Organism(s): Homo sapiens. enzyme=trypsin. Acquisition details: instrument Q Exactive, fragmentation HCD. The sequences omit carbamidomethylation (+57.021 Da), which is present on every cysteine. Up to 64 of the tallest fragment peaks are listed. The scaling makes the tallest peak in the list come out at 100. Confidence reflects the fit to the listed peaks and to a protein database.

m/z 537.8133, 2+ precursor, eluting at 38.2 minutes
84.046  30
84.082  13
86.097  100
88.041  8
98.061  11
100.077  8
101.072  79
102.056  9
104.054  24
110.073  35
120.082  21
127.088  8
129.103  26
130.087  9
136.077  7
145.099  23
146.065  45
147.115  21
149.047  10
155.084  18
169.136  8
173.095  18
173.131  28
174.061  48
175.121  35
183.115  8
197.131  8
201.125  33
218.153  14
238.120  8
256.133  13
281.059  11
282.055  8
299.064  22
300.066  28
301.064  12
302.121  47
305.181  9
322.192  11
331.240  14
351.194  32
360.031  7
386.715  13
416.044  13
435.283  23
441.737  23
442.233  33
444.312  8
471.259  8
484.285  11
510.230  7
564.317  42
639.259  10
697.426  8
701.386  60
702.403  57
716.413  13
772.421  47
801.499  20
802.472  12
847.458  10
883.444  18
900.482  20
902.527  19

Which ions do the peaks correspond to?
147.115 is y1 +K | 218.153 is y2 +A | 331.240 is y3 +L | 702.403 is y6 +EEI | 902.527 is y8 +TV | 173.095 is b2 +AT | 129.103 is y1-H2O | 130.087 is y1-NH3 | 201.125 is y2-NH3 | 155.084 is b2-H2O | 256.133 is b3-H2O | 145.099 is a2 | 84.046 is imm E-H2O | 84.082 is imm K-NH3 | 86.097 is imm L/I | 102.056 is imm E

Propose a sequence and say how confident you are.
ATTVEEILAK
Match confidence: 0.99

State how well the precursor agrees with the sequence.
The theoretical value, m/z 537.8057, yields a relative error of +14.1 ppm.

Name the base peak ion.
Assignment for m/z 86.097: imm L/I, i.e. the immonium ion of leucine or isoleucine.